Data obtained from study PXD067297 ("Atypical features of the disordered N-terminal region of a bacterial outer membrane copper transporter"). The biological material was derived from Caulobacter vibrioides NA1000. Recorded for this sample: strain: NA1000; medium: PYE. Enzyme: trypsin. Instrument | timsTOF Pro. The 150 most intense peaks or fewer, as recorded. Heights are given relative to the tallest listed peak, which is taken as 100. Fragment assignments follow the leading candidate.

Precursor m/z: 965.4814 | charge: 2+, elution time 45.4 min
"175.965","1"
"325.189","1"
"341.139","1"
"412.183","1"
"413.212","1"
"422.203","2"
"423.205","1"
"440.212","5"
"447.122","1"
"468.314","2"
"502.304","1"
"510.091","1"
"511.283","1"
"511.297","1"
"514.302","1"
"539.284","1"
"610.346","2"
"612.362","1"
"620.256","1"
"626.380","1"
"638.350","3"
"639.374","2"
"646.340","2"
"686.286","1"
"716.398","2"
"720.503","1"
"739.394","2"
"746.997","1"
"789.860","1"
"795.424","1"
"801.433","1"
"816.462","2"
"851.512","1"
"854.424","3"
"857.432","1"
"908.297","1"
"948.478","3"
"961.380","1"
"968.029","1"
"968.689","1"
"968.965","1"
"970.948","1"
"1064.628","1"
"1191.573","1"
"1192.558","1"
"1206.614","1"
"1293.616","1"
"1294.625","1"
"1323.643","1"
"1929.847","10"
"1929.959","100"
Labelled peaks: 948.478 y8, 1191.573 y10 +DQ, 440.212 b4, 539.284 b5 +V, 638.350 b6 +V, 739.394 b7 +T, 854.424 b8 +D, 801.433 y7-H2O, 422.203 b4-H2O, 511.283 a5, 1929.959 precursor
Best candidate: KN[Ammonia-loss]DVVVTDQELTDAIMR
Reliability: 30%
Neutral mass: 1928.948 Da